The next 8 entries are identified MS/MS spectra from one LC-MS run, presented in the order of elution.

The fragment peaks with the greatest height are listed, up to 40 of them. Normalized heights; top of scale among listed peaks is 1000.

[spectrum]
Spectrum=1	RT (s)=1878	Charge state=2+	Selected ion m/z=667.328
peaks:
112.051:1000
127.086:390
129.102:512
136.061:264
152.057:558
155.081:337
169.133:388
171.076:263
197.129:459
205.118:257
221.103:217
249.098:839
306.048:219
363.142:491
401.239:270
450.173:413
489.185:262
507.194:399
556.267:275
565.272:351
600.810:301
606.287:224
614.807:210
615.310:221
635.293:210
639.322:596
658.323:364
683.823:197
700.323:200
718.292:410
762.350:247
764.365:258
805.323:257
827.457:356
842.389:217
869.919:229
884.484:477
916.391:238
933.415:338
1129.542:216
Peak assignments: {"205.118": "y2 +VS", "401.239": "y4 +PV", "827.457": "y8", "884.484": "y9 +G", "249.098": "b2 +(-17.03)-QH", "363.142": "b3 +N", "450.173": "b4 +S", "507.194": "b5 +G", "718.292": "b7 +PN", "805.323": "b8 +S", "933.415": "b9 +K", "1129.542": "b11 +PV", "565.272": "b11(2+)", "614.807": "b12(2+) +V", "489.185": "b5-18", "916.391": "b9-17", "556.267": "b11-18(2+)", "221.103": "a2", "658.323": "p-18(2+)", "127.086": "internal GP-28", "155.081": "internal GP", "169.133": "internal PV-28", "197.129": "internal PV", "615.310": "b12(2+) 13C"}
Best match: (-17.03)-QHNSGPNSKPVVS - 99%
Modified residues: cyclisation to pyroglutamate on the N-terminus
Intensity explained: 61%
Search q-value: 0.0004

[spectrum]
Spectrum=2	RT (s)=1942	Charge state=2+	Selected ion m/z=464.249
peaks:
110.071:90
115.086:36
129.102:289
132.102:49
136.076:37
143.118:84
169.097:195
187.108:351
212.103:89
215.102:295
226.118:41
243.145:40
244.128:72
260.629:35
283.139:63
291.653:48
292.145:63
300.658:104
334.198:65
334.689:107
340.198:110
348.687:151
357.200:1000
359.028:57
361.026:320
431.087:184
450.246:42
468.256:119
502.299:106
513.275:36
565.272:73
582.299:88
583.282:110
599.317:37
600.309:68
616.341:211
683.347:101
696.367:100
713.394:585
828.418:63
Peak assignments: {"132.102": "y1 +L", "502.299": "y4 +KQN", "616.341": "y5 +N", "713.394": "y6 +P", "357.200": "y6(2+)", "828.418": "y7 +D", "215.102": "b2 +VD", "599.317": "y5-17", "696.367": "y6-17", "348.687": "y6-17(2+)", "187.108": "a2", "212.103": "internal PN", "243.145": "internal NK", "340.198": "internal PNK", "468.256": "internal PNKQ", "582.299": "internal PNKQN"}
Best match: VDPNKQNL - 99%
Modified residues: none
Intensity explained: 59%
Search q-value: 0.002

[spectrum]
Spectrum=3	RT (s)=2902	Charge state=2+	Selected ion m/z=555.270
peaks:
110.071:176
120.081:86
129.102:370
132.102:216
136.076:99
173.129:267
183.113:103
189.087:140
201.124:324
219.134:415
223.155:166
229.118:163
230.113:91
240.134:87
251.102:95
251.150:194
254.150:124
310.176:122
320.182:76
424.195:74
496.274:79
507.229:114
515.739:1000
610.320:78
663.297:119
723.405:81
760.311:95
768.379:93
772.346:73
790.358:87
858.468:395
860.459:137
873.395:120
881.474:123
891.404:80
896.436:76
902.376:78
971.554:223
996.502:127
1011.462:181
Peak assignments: {"132.102": "y1 +L", "219.134": "y2 +S", "320.182": "y3 +T", "201.124": "b2 +LS", "790.358": "b8", "891.404": "b9 +T", "183.113": "b2-18", "254.150": "b3-18", "772.346": "b8-18", "873.395": "b9-18", "173.129": "a2"}
Best match: LSASSDTQTSL - 90%
Modified residues: none
Intensity explained: 28%
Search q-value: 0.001
Probably mixed in: IDSALATQKY (2+, m/z 555.30): b2 229.118, y2 310.176, y5 610.320, y6 723.405, y8 881.474, y9 996.502

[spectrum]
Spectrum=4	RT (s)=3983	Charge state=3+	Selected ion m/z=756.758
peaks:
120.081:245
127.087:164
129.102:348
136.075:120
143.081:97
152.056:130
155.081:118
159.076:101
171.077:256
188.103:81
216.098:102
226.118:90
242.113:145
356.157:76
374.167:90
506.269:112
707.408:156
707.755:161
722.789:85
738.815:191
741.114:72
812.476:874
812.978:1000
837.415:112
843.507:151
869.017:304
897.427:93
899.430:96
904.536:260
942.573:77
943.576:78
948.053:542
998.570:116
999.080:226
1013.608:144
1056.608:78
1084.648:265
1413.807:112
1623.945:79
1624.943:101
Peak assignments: {"843.507": "y7", "942.573": "y8 +V", "1013.608": "y9 +A", "1084.648": "y10 +A", "1413.807": "y13 +SEI", "707.408": "y13(2+)", "1623.945": "y15 +PI", "812.476": "y15(2+)", "869.017": "y16(2+) +L", "904.536": "y17(2+) +A", "948.053": "y18(2+) +S", "998.570": "y19(2+) +T", "159.076": "b2 +AS", "374.167": "b4 +NT", "356.157": "b4-18", "143.081": "internal AA", "188.103": "internal NT-28", "216.098": "internal NT", "812.978": "y15(2+) 13C", "943.576": "y8 13C", "999.080": "y19(2+) 13C", "1624.943": "y15 13C"}
Best match: ASNTSALPISEIAAVSKRPEKV - 99%
Modified residues: none
Intensity explained: 66%
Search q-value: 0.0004

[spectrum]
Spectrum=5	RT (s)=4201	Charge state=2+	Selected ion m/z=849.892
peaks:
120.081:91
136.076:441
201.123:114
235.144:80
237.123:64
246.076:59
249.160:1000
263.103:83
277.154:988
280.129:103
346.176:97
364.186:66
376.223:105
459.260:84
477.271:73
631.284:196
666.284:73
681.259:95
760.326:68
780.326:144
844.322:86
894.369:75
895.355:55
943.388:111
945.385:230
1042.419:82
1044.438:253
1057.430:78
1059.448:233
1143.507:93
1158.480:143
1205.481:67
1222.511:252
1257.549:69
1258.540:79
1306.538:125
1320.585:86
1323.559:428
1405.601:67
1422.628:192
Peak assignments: {"280.129": "y2 +NF", "631.284": "y5 +HDV", "760.326": "y6 +E", "1059.448": "y9 +NGQ", "1222.511": "y10 +Y", "1323.559": "y11 +T", "1422.628": "y12 +V", "277.154": "b2 +LY", "376.223": "b3 +V", "477.271": "b4 +T", "1320.585": "b11", "263.103": "y2-17", "1042.419": "y9-17", "1205.481": "y10-17", "1306.538": "y11-17", "1405.601": "y12-17", "459.260": "b4-18", "249.160": "a2", "201.123": "internal VT", "346.176": "internal YVT-18", "364.186": "internal YVT", "120.081": "Imm-F", "136.076": "Imm-Y"}
Best match: LYVTYNGQEHDVNF - 99%
Modified residues: none
Intensity explained: 74%
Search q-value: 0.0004

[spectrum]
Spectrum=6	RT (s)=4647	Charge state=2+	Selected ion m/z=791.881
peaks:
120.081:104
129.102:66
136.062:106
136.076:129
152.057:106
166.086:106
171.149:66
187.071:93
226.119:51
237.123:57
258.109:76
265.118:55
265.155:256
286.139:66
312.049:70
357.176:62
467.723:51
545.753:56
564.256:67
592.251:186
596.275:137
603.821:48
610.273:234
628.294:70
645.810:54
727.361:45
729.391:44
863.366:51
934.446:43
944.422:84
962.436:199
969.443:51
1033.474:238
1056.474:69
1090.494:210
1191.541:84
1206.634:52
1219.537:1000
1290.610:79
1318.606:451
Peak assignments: {"166.086": "y1 +F", "265.155": "y2 +V", "592.251": "b5", "863.366": "b8 +PSS", "962.436": "b9 +V", "1033.474": "b10 +A", "1090.494": "b11 +G", "545.753": "b11(2+)", "1219.537": "b12 +E", "610.273": "b12(2+)", "1318.606": "b13 +V", "944.422": "b9-18", "564.256": "a5", "934.446": "a9", "1191.541": "a12", "1290.610": "a13", "187.071": "internal GE", "258.109": "internal AGE", "286.139": "internal GEV", "357.176": "internal VAGE", "120.081": "Imm-F", "136.076": "Imm-Y"}
Best match: YSFGHPSSVAGEVVF - 99%
Modified residues: none
Intensity explained: 76%
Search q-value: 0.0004

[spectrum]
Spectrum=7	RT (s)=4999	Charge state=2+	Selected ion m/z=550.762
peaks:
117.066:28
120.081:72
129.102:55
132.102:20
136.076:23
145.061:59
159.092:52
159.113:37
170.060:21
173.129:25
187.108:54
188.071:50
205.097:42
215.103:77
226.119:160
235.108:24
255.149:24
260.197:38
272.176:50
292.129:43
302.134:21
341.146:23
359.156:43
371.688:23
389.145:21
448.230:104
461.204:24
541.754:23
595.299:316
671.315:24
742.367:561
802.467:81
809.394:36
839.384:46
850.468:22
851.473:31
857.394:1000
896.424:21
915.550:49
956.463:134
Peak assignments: {"205.097": "y1 +W", "292.129": "y2 +S", "448.230": "y3 +R", "595.299": "y4 +F", "742.367": "y5 +F", "371.688": "y5(2+)", "857.394": "y6 +D", "956.463": "y7 +V", "145.061": "b2 +GS", "359.156": "b4 +VD", "809.394": "b7 +FFR", "896.424": "b8 +S", "839.384": "y6-18", "226.119": "b3-18", "341.146": "b4-18", "117.066": "a2", "541.754": "p-18(2+)", "159.113": "internal SV-28", "187.108": "internal SV", "215.103": "internal VD", "302.134": "internal SVD", "120.081": "Imm-F", "159.092": "Imm-W"}
Best match: GSVDFFRSW - 99%
Modified residues: none
Intensity explained: 84%
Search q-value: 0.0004

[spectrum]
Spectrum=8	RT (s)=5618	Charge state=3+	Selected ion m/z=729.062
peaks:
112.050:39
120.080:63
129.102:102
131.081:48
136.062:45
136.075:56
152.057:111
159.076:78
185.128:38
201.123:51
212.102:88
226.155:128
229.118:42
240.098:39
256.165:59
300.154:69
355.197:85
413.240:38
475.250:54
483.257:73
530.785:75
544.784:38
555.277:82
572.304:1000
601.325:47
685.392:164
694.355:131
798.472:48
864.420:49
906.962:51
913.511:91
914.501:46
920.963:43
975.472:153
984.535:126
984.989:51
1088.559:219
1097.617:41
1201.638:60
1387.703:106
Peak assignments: {"475.250": "y4", "572.304": "y5 +P", "685.392": "y6 +I", "798.472": "y7 +L", "984.535": "y9 +AD", "1097.617": "y10 +L", "159.076": "b2 +AS", "975.472": "b10", "1088.559": "b11 +I", "544.784": "b11(2+)", "1201.638": "b12 +L", "601.325": "b12(2+)", "1387.703": "b14 +AD", "694.355": "b14(2+)", "555.277": "y5-17", "212.102": "b3-18", "131.081": "a2", "185.128": "internal LA", "201.123": "internal DI-28", "226.155": "internal PK", "229.118": "internal DI", "300.154": "internal LAD", "355.197": "internal PKE", "413.240": "internal DILA", "483.257": "internal PKEQ"}
Best match: ASASSTNLKDILADLIPKEQA - 90%
Modified residues: none
Intensity explained: 77%
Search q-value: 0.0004

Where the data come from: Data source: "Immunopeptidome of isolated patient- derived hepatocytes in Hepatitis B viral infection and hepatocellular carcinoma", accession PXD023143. Sampled organism(s): Homo sapiens. The sample: extract: HLA-I bound peptides (immunoprecipitation). Which protease was used? None; the peptides were measured undigested. MS/MS on Orbitrap Fusion Lumos, fragmentation by HCD.